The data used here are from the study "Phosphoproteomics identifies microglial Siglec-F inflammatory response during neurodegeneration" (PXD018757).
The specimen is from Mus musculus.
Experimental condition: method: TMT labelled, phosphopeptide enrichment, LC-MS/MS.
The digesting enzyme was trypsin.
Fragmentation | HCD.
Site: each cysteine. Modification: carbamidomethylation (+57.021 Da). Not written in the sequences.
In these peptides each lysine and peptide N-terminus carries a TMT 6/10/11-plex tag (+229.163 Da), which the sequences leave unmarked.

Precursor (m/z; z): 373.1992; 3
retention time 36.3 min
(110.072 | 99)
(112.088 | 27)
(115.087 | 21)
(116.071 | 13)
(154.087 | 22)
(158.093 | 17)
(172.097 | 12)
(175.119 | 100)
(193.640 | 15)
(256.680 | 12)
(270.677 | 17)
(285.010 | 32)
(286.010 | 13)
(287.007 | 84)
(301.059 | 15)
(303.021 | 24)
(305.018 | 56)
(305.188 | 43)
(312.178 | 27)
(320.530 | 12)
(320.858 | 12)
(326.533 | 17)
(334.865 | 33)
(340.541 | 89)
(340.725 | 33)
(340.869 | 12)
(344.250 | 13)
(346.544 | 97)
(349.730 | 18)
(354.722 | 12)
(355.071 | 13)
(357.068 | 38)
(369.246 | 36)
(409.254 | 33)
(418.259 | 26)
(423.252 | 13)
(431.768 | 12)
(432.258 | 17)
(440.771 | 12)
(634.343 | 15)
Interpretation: RPGS(ph)VHR (very strong)
PTMs: phosphorylation on S4
Chemical formula: C41[13C]4H78N16[15N]O14P
Calculated mass: 1116.5756 Da
Error: +0.1 ppm
Matched intensity: 39%
Bond coverage: 4 of 6
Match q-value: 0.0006
Neutral mass: 1116.576 Da
Residues the ladder does not order: P2-G3, S4-V5
Marked peaks: 110.072: imm H, 112.088: imm R-NH3, 158.093: y1-NH3, 175.119: y1, 193.640: b1^2, 270.677: b3^2, 305.188: b4-H3PO4^2, 312.178: y2, 340.541: parent-H3PO4^3, 354.722: b5-H3PO4^2, 423.252: b6-H3PO4^2, 634.343: y6-H3PO4